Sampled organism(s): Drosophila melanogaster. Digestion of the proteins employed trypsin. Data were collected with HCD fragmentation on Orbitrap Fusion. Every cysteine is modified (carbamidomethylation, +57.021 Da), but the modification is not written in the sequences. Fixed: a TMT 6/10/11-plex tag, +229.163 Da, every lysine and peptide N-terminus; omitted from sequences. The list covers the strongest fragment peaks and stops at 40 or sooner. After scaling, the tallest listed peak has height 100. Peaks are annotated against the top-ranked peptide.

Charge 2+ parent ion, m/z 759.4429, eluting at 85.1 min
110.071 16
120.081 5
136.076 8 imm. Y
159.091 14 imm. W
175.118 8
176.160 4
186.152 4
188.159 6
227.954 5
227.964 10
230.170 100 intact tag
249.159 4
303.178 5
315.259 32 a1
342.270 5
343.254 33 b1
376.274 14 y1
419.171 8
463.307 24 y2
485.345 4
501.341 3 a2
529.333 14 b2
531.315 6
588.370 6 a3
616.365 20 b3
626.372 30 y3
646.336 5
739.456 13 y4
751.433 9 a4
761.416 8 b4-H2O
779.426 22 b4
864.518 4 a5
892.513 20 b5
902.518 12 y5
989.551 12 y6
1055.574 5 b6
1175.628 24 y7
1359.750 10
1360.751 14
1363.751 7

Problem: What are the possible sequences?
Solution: IWSYIYSK (high, 99%)

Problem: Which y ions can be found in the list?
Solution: y1, y2, y3, y4, y5, y6 and y7.

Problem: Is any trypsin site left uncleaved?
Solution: No missed cleavages.

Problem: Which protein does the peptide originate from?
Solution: Actin-related protein 1 (Arp1, P45889), residues 89 to 96.

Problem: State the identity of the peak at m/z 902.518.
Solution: The ion y5 accounts for m/z 902.518: the last 5 residues (YIYSK), charge 1+.